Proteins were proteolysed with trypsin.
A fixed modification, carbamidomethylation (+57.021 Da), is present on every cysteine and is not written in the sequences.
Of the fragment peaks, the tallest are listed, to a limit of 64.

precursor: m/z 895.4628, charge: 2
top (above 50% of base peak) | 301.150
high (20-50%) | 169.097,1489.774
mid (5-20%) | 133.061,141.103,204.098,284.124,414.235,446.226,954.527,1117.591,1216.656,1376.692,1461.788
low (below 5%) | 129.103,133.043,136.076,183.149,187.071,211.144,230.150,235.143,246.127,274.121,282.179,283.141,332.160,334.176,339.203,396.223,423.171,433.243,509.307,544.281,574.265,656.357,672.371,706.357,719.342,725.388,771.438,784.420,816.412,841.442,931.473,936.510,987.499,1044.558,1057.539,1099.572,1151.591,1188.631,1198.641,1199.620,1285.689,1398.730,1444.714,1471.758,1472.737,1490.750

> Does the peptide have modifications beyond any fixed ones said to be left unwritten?
No, none to report.

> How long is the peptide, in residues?
16 residues.

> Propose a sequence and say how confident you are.
TKTDPIQGLYVCLPAN
ID confidence: almost certain
Competing matches: -

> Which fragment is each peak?
imm. C(cam) 133.04
y1 133.06
imm. Y 136.08
internal-PA-CO 141.10
internal-PA 169.10
internal-PI-CO 183.15
y2-NH3 187.07
y2 204.10
internal-PI 211.14
b2 230.15
internal-CL-CO 246.13
internal-CL 274.12
internal-LPA 282.18
y3-H2O 283.14
y3-NH3 284.12
y3 301.15
internal-GLY 334.18
internal-PIQ 339.20
y4-H2O 396.22
y4 414.24
internal-YVC 423.17
internal-GLYV 433.24
b4 446.23
internal-PIQGL 509.31
y5 574.27
b6 656.36
internal-PIQGLY 672.37
b7 784.42
b8 841.44
b9-H2O 936.51
b9 954.53
b10-H2O 1099.57
b10 1117.59
b11-H2O 1198.64
b11-NH3 1199.62
b11 1216.66
b12 1376.69
b13-H2O 1471.76
b13-NH3 1472.74
b13 1489.77

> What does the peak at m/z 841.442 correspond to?
Peak m/z 841.442 -> b8: the first 8 residues (TKTDPIQG), charge 1+.

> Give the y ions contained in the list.
y1, y2, y3, y4 and y5.

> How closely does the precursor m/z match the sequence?
That is an error of +1.7 ppm, since the calculated m/z is 895.4613.

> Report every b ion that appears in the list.
b2, b4, b6, b7, b8, b9, b10, b11, b12 and b13.